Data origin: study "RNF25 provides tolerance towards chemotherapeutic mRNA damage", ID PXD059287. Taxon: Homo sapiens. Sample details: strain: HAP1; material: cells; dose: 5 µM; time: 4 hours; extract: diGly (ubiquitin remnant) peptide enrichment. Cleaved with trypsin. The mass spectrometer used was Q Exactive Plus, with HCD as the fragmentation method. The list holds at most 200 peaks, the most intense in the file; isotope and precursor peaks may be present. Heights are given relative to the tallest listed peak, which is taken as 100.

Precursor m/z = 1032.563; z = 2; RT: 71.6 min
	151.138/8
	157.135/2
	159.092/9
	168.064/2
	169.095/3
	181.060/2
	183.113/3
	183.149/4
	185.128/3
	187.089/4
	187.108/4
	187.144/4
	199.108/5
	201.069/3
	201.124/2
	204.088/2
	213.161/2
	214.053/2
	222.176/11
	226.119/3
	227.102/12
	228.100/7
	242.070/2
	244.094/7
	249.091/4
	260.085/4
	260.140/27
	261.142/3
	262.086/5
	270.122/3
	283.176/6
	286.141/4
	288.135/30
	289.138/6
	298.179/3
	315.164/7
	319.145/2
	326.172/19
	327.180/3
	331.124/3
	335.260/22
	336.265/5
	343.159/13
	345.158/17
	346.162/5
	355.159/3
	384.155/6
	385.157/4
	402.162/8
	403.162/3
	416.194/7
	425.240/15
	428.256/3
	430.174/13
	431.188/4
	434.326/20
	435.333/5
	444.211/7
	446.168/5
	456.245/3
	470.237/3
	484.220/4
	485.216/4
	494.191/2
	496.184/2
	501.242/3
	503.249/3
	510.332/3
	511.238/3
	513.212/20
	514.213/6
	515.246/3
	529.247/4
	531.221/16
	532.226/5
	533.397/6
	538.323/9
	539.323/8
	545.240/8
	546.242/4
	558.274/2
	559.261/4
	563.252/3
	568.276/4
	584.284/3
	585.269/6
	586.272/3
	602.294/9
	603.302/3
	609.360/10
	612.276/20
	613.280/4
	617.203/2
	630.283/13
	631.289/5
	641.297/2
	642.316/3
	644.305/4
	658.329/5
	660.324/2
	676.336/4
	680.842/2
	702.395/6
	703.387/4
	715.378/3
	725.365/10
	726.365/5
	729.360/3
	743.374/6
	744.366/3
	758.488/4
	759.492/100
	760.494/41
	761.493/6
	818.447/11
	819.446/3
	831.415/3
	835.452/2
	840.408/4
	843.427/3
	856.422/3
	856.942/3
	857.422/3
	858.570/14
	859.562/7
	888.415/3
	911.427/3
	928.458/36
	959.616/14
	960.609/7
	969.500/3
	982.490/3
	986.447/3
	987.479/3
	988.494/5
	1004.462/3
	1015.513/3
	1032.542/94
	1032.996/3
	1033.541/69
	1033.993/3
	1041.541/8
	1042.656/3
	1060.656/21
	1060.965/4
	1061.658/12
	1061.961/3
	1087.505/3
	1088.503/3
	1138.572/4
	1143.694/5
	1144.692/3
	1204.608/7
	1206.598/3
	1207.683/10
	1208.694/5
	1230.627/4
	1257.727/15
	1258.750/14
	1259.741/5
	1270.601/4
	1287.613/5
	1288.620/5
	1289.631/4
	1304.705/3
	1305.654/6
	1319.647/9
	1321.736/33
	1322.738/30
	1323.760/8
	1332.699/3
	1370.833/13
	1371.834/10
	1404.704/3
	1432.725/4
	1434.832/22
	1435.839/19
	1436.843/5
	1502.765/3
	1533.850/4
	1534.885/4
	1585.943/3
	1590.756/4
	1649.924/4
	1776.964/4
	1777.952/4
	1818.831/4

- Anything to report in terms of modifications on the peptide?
  Yes, oxidation on M9 and a SILAC label on K19.

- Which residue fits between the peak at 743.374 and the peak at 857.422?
  That is a gap of 114.048, so it matches asparagine (N) (residue mass 114.043).

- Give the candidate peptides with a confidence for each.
  * TWGADVINM[Oxidation]TTVPEVVLAK[Label:2H(4)] [strong, 90%]

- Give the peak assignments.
  151.14 [y1+]; 157.14 [int. LA-CO]; 159.09 [W immonium]; 183.11 [int. TV-H2O]; 185.13 [int. LA]; 199.11 [int. PE-CO]; 201.12 [int. TV]; 213.16 [int. VI]; 222.18 [y2+]; 227.10 [int. PE]; 244.09 [int. GAD]; 249.09 [int. M[Oxidation]T]; 260.14 [a2+]; 261.14 [a2+ M+1]; 262.09 [int. NM[Oxidation]]; 270.12 [b2-H2O+]; 286.14 [int. ADV]; 288.14 [b2+]; 289.14 [b2+ M+1]; 298.18 [int. TVP]; 326.17 [int. VPE]; 335.26 [y3+]; 336.27 [y3+ M+1]; 343.16 [int. GADV]; 345.16 [b3+]; 346.16 [b3+ M+1]; 416.19 [b4+]; 425.24 [int. VPEV]; 430.17 [int. WGAD]; 434.33 [y4+]; 435.33 [y4+ M+1]; 513.21 [b5-H2O+]; 514.21 [b5-H2O+ M+1]; 531.22 [b5+]; 532.23 [b5+ M+1]; 533.40 [y5+]; 538.32 [int. PEVVL]; 602.29 [a6+]; 603.30 [a6+ M+1]; 609.36 [int. PEVVLA]; 612.28 [b6-H2O+]; 613.28 [b6-H2O+ M+1]; 630.28 [b6+]; 631.29 [b6+ M+1]; 715.38 [a7+]; 725.37 [b7-H2O+]; 726.37 [b7-H2O+ M+1]; 743.37 [b7+]; 759.49 [y7+]; 760.49 [y7+ M+1]; 761.49 [y7+ M+2]; 857.42 [b8+]; 858.57 [y8+]; 959.62 [y9+]; 986.45 [b9-H2O+]; 1004.46 [b9+]; 1042.66 [y10-H2O+]; 1060.66 [y10+]; 1061.66 [y10+ M+1]; 1143.69 [y11-CH4SO+]; 1144.69 [y11-CH4SO+ M+1]; 1207.68 [y11+]; 1208.69 [y11+ M+1]; 1287.61 [b12-H2O+]; 1288.62 [b12-H2O+ M+1]; 1289.63 [b12-H2O+ M+2]; 1304.71 [y12-NH3+]; 1321.74 [y12+]; 1322.74 [y12+ M+1]; 1434.83 [y13+]; 1435.84 [y13+ M+1]; 1436.84 [y13+ M+2]; 1776.96 [y17+]

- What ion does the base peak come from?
  m/z 759.492 is due to y7+, that is, the last 7 residues (PEVVLAK), charge 1+.